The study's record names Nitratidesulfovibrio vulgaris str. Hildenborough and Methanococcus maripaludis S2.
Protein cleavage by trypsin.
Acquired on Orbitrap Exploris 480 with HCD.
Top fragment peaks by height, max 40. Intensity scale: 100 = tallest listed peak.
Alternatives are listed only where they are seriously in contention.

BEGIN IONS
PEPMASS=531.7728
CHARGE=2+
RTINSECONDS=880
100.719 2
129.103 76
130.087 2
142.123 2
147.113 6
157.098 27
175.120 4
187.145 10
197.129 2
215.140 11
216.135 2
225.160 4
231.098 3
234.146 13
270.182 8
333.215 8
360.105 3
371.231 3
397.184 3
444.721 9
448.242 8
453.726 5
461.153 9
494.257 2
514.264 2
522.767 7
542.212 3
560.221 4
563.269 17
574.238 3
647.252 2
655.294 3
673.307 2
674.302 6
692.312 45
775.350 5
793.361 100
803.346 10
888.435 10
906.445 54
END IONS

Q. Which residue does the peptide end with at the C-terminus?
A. K, that is, lysine.

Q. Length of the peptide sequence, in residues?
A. 10 residues.

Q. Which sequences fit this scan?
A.
1) GVLTEDDVSK - 0.99

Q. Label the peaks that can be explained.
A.
129.103,a(2)
130.087,y(1)-NH3
147.113,y(1)
157.098,b(2)
187.145,internal-LT-CO
197.129,internal-LT-H2O
215.140,internal-LT
216.135,y(2)-H2O
231.098,internal-TE
234.146,y(2)
270.182,b(3)
333.215,y(3)
360.105,internal-EDD
371.231,b(4)
397.184,y(7) 2+
444.721,y(8)-H2O 2+
448.242,y(4)
453.726,y(8) 2+
461.153,internal-TEDD
494.257,y(9)-H2O 2+
522.767,prec-H2O 2+
563.269,y(5)
674.302,y(6)-H2O
692.312,y(6)
775.350,y(7)-H2O
793.361,y(7)
888.435,y(8)-H2O
906.445,y(8)